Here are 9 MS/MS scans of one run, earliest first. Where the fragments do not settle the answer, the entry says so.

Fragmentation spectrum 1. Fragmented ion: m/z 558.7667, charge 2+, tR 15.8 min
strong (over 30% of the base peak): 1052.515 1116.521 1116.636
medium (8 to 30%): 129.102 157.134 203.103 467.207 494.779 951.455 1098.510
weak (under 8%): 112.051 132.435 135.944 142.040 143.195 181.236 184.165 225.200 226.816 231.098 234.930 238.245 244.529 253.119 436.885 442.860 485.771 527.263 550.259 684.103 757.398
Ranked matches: {"TEEKTM(+15.99)KSF": 0.90}
Protein match: Proline-rich protein PRCC (PRCC, Q92733)
Labelled peaks:
mz,ion
1116.52,p
203.10,a2
951.46,b8
757.40,y6
231.10,b2
253.12,y2
550.26,p-NH3++

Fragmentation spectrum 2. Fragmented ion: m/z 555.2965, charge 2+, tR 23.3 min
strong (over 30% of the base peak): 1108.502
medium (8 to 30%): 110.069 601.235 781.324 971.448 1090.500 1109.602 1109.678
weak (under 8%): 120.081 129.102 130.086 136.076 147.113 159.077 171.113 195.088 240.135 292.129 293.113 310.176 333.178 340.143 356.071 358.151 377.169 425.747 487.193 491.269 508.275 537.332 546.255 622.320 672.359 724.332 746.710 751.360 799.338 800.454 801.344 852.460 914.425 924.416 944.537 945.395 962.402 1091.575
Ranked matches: unknown
Part of the spectrum fits: HGYENPTYK, charge 2, m/z 554.76; its peaks: y1 147.11, b2 195.09, y2 310.18, b3 358.15, b4 487.19, y4 508.28, b5 601.24, y5 622.32, y6 751.36, b7 799.34, y7 914.43, b8 962.40, y8 971.45

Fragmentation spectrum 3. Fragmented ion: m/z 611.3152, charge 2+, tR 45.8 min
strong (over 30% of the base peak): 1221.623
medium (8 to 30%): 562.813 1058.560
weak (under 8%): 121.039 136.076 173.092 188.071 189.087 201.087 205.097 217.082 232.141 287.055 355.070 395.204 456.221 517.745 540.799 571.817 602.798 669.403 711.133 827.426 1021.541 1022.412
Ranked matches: {"AEELIRDGRY": 0.60}
Labelled peaks:
mz,ion
1221.62,p
827.43,b7
1021.54,y8
395.20,y3
173.09,a2
136.08,imm. Y
201.09,b2
602.80,p-NH3++

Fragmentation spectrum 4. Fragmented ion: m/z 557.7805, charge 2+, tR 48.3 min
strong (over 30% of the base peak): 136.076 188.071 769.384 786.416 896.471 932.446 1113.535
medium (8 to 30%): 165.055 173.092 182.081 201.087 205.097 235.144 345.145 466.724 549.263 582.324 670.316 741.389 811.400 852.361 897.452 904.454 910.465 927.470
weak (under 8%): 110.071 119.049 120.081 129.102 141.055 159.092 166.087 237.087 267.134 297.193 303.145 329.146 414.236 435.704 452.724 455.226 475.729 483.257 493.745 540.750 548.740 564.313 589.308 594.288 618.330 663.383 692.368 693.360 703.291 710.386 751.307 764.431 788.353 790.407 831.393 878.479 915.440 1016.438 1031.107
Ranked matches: {"AEQPAKGEVW": 0.99}
Protein match: Mitochondrial intermediate peptidase (MIPEP, Q99797)
Labelled peaks:
mz,ion
769.38,y7-NH3
786.42,y7
896.47,y8-H2O
582.32,internal PAKGEV
549.26,p-NH3++
205.10,y1
910.47,b9
173.09,a2
201.09,b2
897.45,y8-NH3
811.40,b8
329.15,b3
159.09,imm. W
483.26,internal PAKGE
297.19,internal PAK
618.33,y5
414.24,internal KGEV

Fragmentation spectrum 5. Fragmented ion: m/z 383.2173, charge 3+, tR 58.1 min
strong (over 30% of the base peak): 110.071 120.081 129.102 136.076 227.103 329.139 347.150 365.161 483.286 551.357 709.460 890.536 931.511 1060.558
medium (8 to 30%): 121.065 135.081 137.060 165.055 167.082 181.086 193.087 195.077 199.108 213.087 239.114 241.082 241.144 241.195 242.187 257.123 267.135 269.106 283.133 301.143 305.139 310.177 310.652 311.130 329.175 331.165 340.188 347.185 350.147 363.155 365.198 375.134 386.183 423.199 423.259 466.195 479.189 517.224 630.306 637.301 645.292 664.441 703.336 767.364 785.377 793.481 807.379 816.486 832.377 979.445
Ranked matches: {"QEPEIKLKY": 0.99}
Protein match: Transcription factor 20 (TCF20, Q9UGU0)
Labelled peaks:
mz,ion
890.54,y7
136.08,imm. Y
551.36,y4
466.20,b4-H2O
241.08,b2-NH3
793.48,y6
664.44,y5
310.18,y2
423.26,y3

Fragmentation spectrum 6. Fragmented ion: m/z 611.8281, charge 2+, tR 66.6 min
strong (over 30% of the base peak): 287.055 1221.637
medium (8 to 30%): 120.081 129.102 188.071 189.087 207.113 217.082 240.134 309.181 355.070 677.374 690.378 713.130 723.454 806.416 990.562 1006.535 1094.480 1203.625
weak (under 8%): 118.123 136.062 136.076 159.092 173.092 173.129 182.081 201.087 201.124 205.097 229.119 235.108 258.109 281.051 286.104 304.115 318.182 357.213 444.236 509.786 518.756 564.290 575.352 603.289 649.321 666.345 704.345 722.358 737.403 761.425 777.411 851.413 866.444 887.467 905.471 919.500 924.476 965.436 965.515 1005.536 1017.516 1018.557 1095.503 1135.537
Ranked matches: {"KEVEYKQLW": 0.90}
Protein match: SEC23-interacting protein (SEC23IP, Q9Y6Y8)
Labelled peaks:
mz,ion
990.56,a8
240.13,b2-H2O
205.10,y1
136.08,imm. Y
509.79,b8++
1018.56,b8
318.18,y2
905.47,b7
649.32,b5
777.41,b6
159.09,imm. W
866.44,y6
444.24,b7-H2O++
737.40,y5
357.21,b3
887.47,b7-H2O
965.52,y7

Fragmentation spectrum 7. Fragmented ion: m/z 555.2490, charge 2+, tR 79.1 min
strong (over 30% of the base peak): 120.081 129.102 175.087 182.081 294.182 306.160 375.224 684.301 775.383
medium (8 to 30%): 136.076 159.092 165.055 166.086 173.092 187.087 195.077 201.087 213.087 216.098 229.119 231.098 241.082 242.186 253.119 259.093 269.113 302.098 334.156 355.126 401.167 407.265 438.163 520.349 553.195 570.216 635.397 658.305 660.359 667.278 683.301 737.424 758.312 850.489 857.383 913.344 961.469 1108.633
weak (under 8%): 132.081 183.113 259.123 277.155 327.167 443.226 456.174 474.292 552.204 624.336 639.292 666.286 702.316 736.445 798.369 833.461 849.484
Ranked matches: {"EANQWEVAY": 0.90}
Protein match: Fibronectin type III domain-containing protein 3B (FNDC3B, Q53EP0)
Labelled peaks:
mz,ion
182.08,y1
136.08,imm. Y
253.12,y2
758.31,b6
173.09,a2
159.09,imm. W
201.09,b2
857.38,b7

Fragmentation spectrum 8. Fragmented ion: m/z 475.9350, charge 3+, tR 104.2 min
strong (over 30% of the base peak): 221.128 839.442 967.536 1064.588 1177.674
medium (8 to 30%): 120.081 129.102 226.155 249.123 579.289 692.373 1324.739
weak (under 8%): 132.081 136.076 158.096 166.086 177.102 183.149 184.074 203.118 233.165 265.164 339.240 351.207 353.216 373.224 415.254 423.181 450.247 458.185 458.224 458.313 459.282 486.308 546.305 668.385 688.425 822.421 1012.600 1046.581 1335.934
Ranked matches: {"TFLPKFLERQF": 0.99}
Protein match: Solute carrier organic anion transporter family member 2B1 (SLCO2B1, O94956)
Labelled peaks:
mz,ion
1064.59,y8
221.13,a2
839.44,y6
1177.67,y9
967.54,y7
692.37,y5
226.16,internal PK
120.08,imm. F
579.29,y4
1324.74,y10
249.12,b2
450.25,y3
373.22,internal PKF
1046.58,y8-H2O
339.24,internal LPK
486.31,internal FLPK
415.25,b7-H2O++
822.42,y6-NH3
166.09,y1
546.31,internal FLER

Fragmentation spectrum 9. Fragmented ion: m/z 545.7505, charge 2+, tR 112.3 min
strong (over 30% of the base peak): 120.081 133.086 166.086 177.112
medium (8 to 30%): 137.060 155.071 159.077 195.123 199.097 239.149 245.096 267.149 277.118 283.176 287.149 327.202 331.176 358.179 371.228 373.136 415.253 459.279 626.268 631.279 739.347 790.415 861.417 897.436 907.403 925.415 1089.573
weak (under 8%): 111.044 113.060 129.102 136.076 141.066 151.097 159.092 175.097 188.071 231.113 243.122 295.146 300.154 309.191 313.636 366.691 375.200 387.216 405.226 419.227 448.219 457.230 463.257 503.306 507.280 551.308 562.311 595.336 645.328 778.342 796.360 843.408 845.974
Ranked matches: {"FFSPM(+15.99)LGEF": 0.99}
Protein match: Fibrinogen alpha chain (FGA, P02671)
Labelled peaks:
mz,ion
120.08,imm. F
166.09,y1
277.12,y2-H2O
267.15,a2
925.42,b8
861.42,b8-CH4SO
626.27,b5
907.40,b8-H2O
739.35,b6
358.18,internal PM(+15.99)L
300.15,internal LGE
796.36,b7
778.34,y7-H2O
295.15,b2
645.33,y6-CH4SO

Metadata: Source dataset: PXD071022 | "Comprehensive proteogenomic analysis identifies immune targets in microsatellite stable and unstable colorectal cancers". Derived from Homo sapiens. The sample: material: primary tumor tissue (sigmoid colon); clinical group: colon adenocarcinoma; extract: HLA class I peptides (W6/32 immunoprecipitation). The workflow contained no protease digestion step. Measurements were performed with Orbitrap Ascend as the instrument.